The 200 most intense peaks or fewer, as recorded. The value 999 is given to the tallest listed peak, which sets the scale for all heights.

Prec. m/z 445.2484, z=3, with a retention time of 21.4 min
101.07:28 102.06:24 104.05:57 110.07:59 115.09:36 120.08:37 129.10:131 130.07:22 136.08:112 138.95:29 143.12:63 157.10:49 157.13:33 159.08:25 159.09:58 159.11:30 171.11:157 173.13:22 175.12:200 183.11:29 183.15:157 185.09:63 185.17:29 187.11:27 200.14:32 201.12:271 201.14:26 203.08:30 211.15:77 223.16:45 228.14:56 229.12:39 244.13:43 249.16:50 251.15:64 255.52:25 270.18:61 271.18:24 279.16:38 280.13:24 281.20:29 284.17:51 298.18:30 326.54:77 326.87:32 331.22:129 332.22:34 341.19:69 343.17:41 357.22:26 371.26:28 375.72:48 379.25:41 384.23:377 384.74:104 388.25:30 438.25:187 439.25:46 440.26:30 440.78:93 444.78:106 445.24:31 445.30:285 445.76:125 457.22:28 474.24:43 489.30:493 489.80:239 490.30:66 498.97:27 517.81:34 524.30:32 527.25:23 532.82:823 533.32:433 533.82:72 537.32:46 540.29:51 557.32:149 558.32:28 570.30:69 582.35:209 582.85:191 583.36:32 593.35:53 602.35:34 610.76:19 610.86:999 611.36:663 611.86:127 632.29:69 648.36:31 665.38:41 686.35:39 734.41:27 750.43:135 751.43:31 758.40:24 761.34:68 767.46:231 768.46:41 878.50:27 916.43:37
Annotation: 284.17 = y2 | 341.19 = y3 | 438.25 = y4 | 537.32 = y5 | 665.38 = y6 | 878.50 = y8 | 229.12 = b2 | 343.17 = b3 | 129.10 = y1-H2O | 648.36 = y6-NH3 | 201.12 = a2 | 101.07 = imm. Q | 110.07 = imm. H | 439.25 = y4 isotope
Candidate sequences: {"DLNLNVQVPGHK": 0.90}
Modifications: none
Molecular formula: C58H96N18O18
Calculated monoisotopic mass: 1332.7150 Da
Cleavages seen: 8 of 11
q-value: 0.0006
Protein match: Cupredoxin (DEACI_1112, A0A8S0W7A7)
Organism: Acididesulfobacillus acetoxydans
Measured neutral mass: 1332.723 Da

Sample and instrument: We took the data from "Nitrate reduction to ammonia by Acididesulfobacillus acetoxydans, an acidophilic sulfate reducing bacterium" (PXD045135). The biological material was derived from Acididesulfobacillus acetoxydans. Conditions of this sample: strain: DSM 29876; material: cells; medium: anoxic basal medium with glycerol and yeast extract; time: mid-exponential phase; treatment: nitrate as electron acceptor (20 mM nitrate). The peptides result from digestion with trypsin. Fragment spectra were generated by HCD and measured on Orbitrap Exploris 480.